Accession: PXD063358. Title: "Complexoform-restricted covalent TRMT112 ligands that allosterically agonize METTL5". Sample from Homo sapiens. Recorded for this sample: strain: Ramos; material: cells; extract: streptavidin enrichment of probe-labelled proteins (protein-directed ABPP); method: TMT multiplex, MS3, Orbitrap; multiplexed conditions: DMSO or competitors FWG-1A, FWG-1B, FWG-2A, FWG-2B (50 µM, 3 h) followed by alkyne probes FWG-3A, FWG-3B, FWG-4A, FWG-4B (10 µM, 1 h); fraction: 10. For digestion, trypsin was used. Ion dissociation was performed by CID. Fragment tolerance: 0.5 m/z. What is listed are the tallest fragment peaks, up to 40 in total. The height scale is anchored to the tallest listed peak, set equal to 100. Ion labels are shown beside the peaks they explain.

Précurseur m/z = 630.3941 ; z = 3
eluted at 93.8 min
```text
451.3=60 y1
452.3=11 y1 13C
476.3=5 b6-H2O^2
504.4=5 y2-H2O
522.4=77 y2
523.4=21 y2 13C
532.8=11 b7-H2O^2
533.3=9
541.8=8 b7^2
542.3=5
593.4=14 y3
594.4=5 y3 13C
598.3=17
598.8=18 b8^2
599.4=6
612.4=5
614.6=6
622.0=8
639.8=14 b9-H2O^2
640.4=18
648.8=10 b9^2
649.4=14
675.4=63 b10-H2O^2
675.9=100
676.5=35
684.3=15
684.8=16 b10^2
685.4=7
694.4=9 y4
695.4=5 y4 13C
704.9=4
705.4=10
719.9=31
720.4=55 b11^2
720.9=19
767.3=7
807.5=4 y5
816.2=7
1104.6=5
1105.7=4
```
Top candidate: [TMTpro]-HDVIVTIITAAK[TMTpro] (confidence 90%)
Modifications: a TMTpro tag on the N-terminus and a TMTpro tag on K12
Molecular formula: C74[13C]14H151N17[15N]4O23
Calculated mass: 1888.1643 Da
Precursor mass error: -2.0 ppm
Matched intensity: 56%
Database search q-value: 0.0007
Source protein: Sister chromatid cohesion protein PDS5 homolog A (PDS5A, Q29RF7)
Location: 378-389
Protein's organism: Homo sapiens
Observed mass: 1888.160 Da
Order not fixed by the main ion series: H1-I7